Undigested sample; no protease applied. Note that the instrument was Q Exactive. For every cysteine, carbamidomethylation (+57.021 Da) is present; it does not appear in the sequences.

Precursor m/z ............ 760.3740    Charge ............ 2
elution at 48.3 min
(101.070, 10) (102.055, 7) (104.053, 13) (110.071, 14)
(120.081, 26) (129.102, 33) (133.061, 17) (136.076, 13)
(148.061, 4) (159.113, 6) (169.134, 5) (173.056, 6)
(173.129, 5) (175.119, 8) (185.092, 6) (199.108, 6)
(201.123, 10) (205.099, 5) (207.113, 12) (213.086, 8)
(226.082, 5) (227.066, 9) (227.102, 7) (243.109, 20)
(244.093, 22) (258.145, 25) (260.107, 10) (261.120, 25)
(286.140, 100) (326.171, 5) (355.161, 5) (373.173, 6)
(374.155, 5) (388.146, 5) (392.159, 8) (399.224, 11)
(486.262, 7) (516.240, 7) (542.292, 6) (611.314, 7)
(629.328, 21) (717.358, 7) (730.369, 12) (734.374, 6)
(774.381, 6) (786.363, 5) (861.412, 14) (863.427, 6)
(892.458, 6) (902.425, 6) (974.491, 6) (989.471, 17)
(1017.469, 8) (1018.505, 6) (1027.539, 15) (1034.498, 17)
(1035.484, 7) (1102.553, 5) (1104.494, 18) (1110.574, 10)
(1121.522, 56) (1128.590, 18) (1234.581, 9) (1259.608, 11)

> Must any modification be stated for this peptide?
No, there is none to report.

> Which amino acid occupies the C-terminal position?
The residue is asparagine (N).

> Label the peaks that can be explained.
y1 +N 133.061, y2 +Q 261.120, y3 +M 392.159, y7 863.427, y9 +GN 1034.498, y10 +S 1121.522, b2 +DG 173.056, b3 +L 286.140, b4 +L 399.224, b8 786.363, b10 +KI 1027.539, b11 +T 1128.590, y2-H2O 243.109, y2-NH3 244.093, y6-NH3 717.358, y9-NH3 1017.469, y10-NH3 1104.494, b11-H2O 1110.574, a3 258.145, int(LS-CO) 173.129, int(LS) 201.123, int(MQ) 260.107, int(SGNE) 388.146, Imm-Q 101.070, Imm-E 102.055, Imm-M 104.053

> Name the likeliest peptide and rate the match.
DGLLSGNEKITMQN
Estimated confidence: near certain
Alternative assignments: none found

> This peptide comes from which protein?
Keratin, type I cytoskeletal 19 (Krt19, P19001), residues 76 to 89.

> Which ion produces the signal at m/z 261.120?
Peak at m/z 261.120, assigned y2: the last 2 residues (QN), charge 1+.